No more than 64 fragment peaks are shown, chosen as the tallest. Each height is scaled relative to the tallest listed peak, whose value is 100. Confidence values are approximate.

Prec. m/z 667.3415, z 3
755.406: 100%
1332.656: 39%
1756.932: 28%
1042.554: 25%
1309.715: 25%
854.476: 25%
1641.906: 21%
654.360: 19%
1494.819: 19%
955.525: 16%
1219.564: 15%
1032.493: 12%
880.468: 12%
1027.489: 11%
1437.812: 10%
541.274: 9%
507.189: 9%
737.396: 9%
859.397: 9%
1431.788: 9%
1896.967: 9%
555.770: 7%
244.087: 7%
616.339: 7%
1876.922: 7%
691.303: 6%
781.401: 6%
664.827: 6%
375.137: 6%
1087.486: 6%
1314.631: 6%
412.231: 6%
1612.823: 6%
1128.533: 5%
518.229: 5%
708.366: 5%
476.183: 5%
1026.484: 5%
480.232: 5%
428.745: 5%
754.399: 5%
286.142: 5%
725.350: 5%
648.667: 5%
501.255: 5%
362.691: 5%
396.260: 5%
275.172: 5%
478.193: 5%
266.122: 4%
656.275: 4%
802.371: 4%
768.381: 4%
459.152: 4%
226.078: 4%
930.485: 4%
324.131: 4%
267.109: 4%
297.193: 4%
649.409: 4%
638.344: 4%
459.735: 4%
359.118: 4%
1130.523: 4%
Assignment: NEDFGKPAVSTVTLEHQK, probability 99%
Modified residues: none
Calculated monoisotopic mass: 1999.0011 Da
Matched intensity: 57%
Backbone bonds with an ion: 14 of 17
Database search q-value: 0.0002
Source protein: Supervillin (SVIL, O95425)
Organism: Homo sapiens
Order taken from the database: N1-E2, P7-A8, Q17-K18
Assignments: 275.172 y2 +QK; 412.231 y3 +H; 541.274 y4 +E; 654.360 y5 +L; 755.406 y6 +T; 854.476 y7 +V; 955.525 y8 +T; 1042.554 y9 +S; 1309.715 y12 +PAV; 1437.812 y13 +K; 1494.819 y14 +G; 1641.906 y15 +F; 1756.932 y16 +D; 359.118 b3 +NED; 691.303 b6 +FGK; 859.397 b8 +PA; 737.396 y6-H2O; 1027.489 b10-H2O; 1128.533 b11-H2O; 664.827 b13-H2O²⁺; 267.109 internal EH; 297.193 internal KPA; 396.260 internal KPAV

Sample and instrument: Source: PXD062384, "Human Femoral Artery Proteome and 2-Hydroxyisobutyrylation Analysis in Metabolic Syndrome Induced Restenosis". Species of origin: Homo sapiens. Digested with trypsin. The experiment used timsTOF Pro as its mass spectrometer. Fragments with a clear isotope pattern were recalculated as singly charged ions.